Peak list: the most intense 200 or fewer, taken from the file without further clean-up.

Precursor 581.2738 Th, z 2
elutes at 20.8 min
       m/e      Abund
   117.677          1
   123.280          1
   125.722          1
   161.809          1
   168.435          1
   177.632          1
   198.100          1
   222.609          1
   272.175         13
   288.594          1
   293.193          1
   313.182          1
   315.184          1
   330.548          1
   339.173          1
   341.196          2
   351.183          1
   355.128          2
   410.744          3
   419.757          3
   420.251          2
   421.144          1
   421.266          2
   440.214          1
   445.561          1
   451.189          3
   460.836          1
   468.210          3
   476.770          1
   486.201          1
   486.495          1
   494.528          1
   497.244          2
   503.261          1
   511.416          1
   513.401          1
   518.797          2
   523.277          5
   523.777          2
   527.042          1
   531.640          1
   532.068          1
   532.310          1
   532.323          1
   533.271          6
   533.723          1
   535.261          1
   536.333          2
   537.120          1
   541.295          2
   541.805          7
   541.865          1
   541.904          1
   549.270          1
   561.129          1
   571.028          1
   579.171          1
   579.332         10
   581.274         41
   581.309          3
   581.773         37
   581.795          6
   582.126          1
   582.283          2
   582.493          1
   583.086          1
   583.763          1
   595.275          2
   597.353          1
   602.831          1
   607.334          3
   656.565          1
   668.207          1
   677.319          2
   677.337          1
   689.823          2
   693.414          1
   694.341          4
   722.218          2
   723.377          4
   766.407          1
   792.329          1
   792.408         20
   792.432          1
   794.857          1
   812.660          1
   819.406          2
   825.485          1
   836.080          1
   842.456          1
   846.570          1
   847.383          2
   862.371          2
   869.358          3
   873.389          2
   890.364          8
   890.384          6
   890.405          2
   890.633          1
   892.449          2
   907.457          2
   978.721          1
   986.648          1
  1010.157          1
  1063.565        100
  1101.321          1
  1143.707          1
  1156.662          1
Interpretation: [Gln->pyro-Glu]-QNEIVRS[Phospho]PR 99%
Chemical formula: C45H77N16O18P; Theoretical neutral mass: 1160.5339 Da; Matched intensity: 39%; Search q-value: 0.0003; From protein: Oxysterol-binding protein-related protein 6 (OSBPL6, Q9BZF3); Organism: Homo sapiens; Observed mass: 1160.533 Da
Peak labels: y2 (272.175); y4 (595.275); y5 (694.341); b3 (355.128); b4 (468.210); b6 (723.377); b7 (890.384); y3-H3PO4 (341.196); y5-NH3 (677.319); y7-H3PO4++ (419.757); y8-H3PO4++ (476.770); b4-NH3 (451.189); b5-H2O (549.270); b7-H3PO4 (792.408); a4 (440.214); p++ (581.274); p++ M+1 (581.773)

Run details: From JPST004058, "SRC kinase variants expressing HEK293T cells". Taxon: Homo sapiens. Conditions of this sample: strain: HEK293T; material: cell lysate; extract: TiO2 phosphopeptide enrichment. Enzymatic digestion was performed using trypsin.